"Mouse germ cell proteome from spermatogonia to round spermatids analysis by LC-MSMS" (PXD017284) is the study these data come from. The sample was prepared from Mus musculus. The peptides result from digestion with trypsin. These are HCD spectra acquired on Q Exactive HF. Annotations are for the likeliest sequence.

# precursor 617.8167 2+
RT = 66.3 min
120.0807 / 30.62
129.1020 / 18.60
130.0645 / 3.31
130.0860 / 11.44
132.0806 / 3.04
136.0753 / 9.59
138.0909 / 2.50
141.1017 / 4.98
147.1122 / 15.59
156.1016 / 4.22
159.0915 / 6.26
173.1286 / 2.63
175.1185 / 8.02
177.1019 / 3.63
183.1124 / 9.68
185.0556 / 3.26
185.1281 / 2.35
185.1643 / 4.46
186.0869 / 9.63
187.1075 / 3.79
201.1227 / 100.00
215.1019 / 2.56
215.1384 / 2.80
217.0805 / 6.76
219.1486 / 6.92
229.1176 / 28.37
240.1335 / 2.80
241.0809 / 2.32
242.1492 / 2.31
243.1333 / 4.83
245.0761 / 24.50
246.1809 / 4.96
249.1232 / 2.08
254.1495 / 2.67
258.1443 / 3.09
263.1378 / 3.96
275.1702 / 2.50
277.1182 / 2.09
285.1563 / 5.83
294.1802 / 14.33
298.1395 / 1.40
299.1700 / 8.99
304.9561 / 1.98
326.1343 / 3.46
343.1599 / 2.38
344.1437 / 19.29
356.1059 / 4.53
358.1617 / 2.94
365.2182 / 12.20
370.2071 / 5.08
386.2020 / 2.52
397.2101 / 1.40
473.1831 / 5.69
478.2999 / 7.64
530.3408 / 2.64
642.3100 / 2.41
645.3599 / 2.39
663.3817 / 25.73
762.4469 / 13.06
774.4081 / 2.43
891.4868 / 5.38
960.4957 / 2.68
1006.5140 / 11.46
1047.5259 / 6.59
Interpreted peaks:
147.1122  y1
294.1802  y2
365.2182  y3
478.2999  y4
663.3817  y6
762.4469  y7
891.4868  y8
1006.5140  y9
229.1176  b2
344.1437  b3
473.1831  b4
129.1020  y1-H2O
130.0860  y1-NH3
326.1343  b3-H2O
201.1227  a2
185.1281  internal LA
186.0869  internal GQ
217.0805  internal DE-CO
242.1492  internal QL
245.0761  internal DE
285.1563  internal VGQ
299.1700  internal GQL
358.1617  internal LDE
370.2071  internal GQLA
120.0807  F immonium
First choice: DLDEVGQLAFK
Confidence: 99%
Modified residues: none
Calculated mass: 1233.6241 Da
Precursor mass error: -4.3 ppm
Matched intensity: 73%
Residues the ladder does not order: D1-L2, G6-Q7